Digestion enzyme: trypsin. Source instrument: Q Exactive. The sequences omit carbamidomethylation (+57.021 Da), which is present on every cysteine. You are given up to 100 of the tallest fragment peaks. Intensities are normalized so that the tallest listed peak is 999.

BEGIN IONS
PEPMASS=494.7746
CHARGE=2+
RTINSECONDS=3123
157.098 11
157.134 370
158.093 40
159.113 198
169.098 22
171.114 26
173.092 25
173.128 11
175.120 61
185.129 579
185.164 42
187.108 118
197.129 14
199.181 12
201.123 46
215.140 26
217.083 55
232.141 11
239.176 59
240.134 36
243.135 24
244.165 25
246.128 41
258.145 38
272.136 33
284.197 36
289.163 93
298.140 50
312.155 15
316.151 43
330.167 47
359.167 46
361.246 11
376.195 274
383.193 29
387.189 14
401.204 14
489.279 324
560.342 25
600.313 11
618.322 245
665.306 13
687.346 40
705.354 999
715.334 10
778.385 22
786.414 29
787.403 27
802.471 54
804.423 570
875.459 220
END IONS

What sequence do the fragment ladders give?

From precursor m/z 494.7746 and charge 2+, the neutral mass comes to 987.535 Da.

y ions read from the C-terminal end; the starting point is water plus a proton (19.018):
y1 175.120: +156.102 = R
y2 232.141: +57.021 = G
y3 289.163: +57.022 = G
y4 376.195: +87.032 = S
y5 489.279: +113.084 = L/I
y6 618.322: +129.043 = E
y7 705.354: +87.032 = S
y8 804.423: +99.069 = V
y9 875.459: +71.036 = A
Last y ion to MH+: 113.08 = L/I

b series from the N-terminal end, starting value H+ (1.007):
b2 185.129: +184.122 = a gap that may be A + L/I (this step gives no order)
b3 284.197: +99.068 = V

The match is the peptide LAVSELSGGR. Its calculated mass is 987.535 Da. Telling L from I takes more than these masses.

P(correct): 0.99
Matched peaks:
m/z 705.354: y7
m/z 185.129: b2
m/z 804.423: y8
m/z 157.134: a2
m/z 489.279: y5
m/z 376.195: y4
m/z 618.322: y6
m/z 875.459: y9
m/z 159.113: internal VS-CO
m/z 187.108: internal VS
m/z 289.163: y3
m/z 175.120: y1
m/z 217.083: internal SE
m/z 298.140: internal VSE-H2O
m/z 330.167: internal SEL
m/z 201.123: internal LS
m/z 359.167: y4-NH3
m/z 316.151: internal VSE
m/z 687.346: y7-H2O
m/z 158.093: y1-NH3
m/z 258.145: internal AVS
m/z 240.134: internal AVS-H2O
m/z 284.197: b3
m/z 272.136: y3-NH3
m/z 786.414: y8-H2O
m/z 787.403: y8-NH3
m/z 215.140: internal EL-CO
m/z 171.114: internal AV
m/z 243.135: internal EL
m/z 169.098: internal VS-H2O
m/z 312.155: internal SEL-H2O
m/z 387.189: internal AVSE
m/z 173.128: internal LS-CO
m/z 600.313: y6-H2O
m/z 232.141: y2